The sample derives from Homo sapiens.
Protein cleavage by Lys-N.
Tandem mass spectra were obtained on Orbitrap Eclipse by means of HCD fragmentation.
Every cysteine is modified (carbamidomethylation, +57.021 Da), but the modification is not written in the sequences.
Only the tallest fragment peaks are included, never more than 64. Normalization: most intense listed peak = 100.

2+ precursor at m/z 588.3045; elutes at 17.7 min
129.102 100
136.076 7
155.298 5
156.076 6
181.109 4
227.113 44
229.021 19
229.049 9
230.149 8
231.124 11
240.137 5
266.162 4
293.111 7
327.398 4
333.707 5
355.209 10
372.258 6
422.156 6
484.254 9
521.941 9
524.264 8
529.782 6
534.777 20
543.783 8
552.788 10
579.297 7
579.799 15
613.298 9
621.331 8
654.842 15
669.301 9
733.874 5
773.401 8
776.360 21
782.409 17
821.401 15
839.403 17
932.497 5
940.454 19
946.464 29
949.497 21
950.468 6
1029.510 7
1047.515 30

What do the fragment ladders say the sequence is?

The precursor, m/z 588.3045 with charge state 2+, has neutral mass 1174.594 Da.

y fragments, read from the C-terminus, starting with one water and one proton (19.018):
y2 227.113: +208.095 = a gap consistent with A + H
y3 355.209: +128.096 = K
y4 484.254: +129.045 = E
y5 613.298: +129.044 = E
y6 776.360: +163.062 = Y
y8 946.464: +170.104 = a gap consistent with A + V, or G + L/I
y9 1047.515: +101.051 = T
Last y -> MH+ (whole peptide): 128.09 = K

Reading the b ions from the N-terminus, with a proton (1.007) as the start:
b2 230.149: +229.142 = a gap consistent with K + T
b? 821.401: +591.252 = a gap, not read here
b? 949.497: +128.096 = K
Difference between MH+ less water and the last b ion: 208.09 = a gap consistent with A + H

Result: KT[170.104 Da]YEEK[208.095 Da], incomplete where a mass is shown.

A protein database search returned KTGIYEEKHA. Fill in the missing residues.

Gap 170.104 -> GI (170.106)
Gap 208.095 -> HA (208.096)
Peptide mass: 1174.598 Da (calculated).

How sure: 0.99
Marked peaks:
- 227.113: y2
- 1047.515: y9
- 946.464: y8
- 776.360: y6
- 949.497: b8
- 534.777: b9-18(2+)
- 579.799: parent-17(2+)
- 821.401: b7
- 355.209: y3
- 484.254: y4
- 613.298: y5
- 230.149: b2
- 524.264: y9(2+)
- 543.783: b9(2+)
- 136.076: imm(Y)
- 579.297: parent-18(2+)
- 1029.510: y9-18
- 422.156: int(YEE)
- 266.162: int(KH)